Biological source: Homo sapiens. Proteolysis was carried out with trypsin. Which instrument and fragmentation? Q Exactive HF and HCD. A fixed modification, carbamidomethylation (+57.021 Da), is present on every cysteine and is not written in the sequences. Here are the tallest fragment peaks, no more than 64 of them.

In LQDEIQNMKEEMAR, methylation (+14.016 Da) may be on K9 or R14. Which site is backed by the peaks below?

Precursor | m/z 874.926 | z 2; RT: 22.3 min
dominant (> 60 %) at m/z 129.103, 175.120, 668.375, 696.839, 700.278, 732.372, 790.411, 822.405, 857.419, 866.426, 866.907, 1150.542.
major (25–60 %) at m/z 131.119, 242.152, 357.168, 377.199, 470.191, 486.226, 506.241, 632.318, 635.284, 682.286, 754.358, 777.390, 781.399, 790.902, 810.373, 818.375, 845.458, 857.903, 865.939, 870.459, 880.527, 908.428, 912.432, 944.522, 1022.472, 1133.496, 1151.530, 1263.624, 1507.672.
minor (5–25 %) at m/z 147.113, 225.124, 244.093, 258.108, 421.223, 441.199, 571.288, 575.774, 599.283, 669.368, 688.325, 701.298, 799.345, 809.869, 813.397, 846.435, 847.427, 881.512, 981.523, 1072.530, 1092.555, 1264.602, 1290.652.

It is K9, and not R14, that fits y1 at 175.120, y4 at 506.241 and y5 at 635.284. LQDEIQNMK[Methyl]EEMAR, with K9 as the site.

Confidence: 0.90
Matched peaks: y1 at 175.120 | b2-NH3 at 225.124 | b2 at 242.152 | y3 at 377.199 | b4 at 486.226 | y4 at 506.241 | y9^2 at 575.774 | y10^2 at 632.318 | y5 at 635.284 | y11-NH3^2 at 688.325 | y11^2 at 696.839 | y12^2 at 754.358 | y6 at 777.390 | y13-NH3^2 at 809.869 | y13-NH3^2+i at 810.373 | y13^2 at 818.375 | y7 at 908.428 | y8 at 1022.472 | y9-NH3 at 1133.496 | y9 at 1150.542 | y10 at 1263.624